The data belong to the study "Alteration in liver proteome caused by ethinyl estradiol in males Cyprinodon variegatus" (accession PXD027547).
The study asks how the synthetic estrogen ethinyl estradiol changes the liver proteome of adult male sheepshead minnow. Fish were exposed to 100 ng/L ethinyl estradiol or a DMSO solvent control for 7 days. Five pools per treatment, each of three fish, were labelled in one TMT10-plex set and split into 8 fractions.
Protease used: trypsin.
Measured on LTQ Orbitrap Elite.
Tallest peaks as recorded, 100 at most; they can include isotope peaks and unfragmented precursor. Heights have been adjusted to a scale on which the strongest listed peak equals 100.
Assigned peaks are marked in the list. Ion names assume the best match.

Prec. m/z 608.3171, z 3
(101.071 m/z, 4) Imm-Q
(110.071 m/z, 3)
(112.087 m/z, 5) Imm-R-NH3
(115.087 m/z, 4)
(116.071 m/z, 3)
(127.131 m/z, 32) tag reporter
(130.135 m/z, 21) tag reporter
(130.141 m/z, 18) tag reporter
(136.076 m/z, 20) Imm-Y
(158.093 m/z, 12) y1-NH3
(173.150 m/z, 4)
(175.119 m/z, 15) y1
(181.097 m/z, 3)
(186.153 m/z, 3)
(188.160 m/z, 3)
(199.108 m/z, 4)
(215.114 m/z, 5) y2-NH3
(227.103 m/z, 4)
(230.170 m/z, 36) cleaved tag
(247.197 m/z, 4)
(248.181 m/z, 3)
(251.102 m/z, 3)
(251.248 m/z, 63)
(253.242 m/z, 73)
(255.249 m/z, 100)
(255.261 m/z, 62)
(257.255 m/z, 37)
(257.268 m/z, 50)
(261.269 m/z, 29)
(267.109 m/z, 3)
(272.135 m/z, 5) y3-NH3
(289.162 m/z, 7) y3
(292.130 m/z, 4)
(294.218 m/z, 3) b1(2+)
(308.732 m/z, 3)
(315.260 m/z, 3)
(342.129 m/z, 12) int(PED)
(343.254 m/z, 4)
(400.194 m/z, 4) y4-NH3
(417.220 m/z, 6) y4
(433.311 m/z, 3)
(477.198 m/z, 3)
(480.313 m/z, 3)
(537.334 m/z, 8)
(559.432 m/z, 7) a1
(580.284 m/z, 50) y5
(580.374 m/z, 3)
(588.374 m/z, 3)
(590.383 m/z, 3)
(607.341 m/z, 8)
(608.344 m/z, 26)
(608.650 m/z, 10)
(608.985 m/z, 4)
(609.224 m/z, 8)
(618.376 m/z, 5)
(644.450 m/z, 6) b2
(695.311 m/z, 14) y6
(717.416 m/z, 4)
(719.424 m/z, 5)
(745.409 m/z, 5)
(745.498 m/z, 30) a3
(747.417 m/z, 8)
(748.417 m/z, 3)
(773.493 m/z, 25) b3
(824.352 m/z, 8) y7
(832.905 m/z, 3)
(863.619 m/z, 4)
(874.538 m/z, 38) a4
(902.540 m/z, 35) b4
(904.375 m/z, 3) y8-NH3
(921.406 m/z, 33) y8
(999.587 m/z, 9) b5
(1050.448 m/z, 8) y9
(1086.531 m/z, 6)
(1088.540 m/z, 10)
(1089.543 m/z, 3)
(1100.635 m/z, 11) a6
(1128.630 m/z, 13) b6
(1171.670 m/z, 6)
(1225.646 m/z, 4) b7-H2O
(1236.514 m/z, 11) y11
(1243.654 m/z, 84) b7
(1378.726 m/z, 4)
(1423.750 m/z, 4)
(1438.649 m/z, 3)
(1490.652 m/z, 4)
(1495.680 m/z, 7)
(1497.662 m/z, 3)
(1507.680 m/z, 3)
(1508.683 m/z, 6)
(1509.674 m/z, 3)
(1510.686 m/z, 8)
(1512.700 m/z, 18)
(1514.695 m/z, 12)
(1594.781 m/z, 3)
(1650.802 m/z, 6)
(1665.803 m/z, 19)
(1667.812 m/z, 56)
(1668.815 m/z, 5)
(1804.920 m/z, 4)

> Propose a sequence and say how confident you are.
[TMT6plex]-K[TMT6plex]GEEPEDYQGGR, 0.99

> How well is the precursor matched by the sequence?
The calculated m/z equals 608.3160; accordingly, the error equals +1.7 ppm.

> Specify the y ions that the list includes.
y1, y3, y4, y5, y6, y7, y8, y9 and y11.

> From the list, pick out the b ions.
b1, b2, b3, b4, b5, b6 and b7.